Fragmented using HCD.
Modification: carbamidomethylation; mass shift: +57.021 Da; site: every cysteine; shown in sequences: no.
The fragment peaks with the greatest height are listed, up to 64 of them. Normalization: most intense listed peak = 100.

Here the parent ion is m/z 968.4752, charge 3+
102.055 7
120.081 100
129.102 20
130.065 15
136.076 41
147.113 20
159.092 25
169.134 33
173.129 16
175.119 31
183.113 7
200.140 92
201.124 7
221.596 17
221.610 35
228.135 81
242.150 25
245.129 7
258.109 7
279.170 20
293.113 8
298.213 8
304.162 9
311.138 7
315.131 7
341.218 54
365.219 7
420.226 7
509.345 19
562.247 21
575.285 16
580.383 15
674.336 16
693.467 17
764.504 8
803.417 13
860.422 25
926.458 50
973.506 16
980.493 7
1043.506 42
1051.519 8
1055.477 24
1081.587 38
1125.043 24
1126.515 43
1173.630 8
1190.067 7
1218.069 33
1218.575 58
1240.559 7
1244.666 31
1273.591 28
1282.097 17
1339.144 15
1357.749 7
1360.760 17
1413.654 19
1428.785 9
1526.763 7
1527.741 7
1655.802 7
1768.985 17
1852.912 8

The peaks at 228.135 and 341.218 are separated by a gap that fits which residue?
Spacing 113.083 -> leucine or isoleucine (L/I), residue mass 113.084.

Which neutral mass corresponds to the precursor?
First m/z − 1.00728, then × 3: 2902.404 Da.

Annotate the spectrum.
y1 +R	175.119
y2 +E	304.162
y4 +EE	562.247
y8	1055.477
y9 +A	1126.515
y12 +SSI	1413.654
y13 +L	1526.763
y14 +E	1655.802
y16²⁺ +PV	926.458
y18²⁺ +FS	1043.506
y19²⁺ +Y	1125.043
y21²⁺ +GE	1218.069
y22²⁺ +Q	1282.097
b2 +NL	228.135
b3 +L	341.218
y22-NH3²⁺	1273.591
a2	200.140
internal LS-CO	173.129
internal LS-H2O	183.113
internal LS	201.124
internal LQ	242.150
internal EY	293.113
internal YF	311.138
internal QGE	315.131
imm. E	102.055
imm. F	120.081
imm. Y	136.076
y21²⁺ 13C	1218.575

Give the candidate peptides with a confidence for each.
NLLQGEYFSPVELSSIAHQLDEEER
Match confidence: confident, 99%

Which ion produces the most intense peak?
m/z 120.081 is imm. F: the immonium ion of phenylalanine.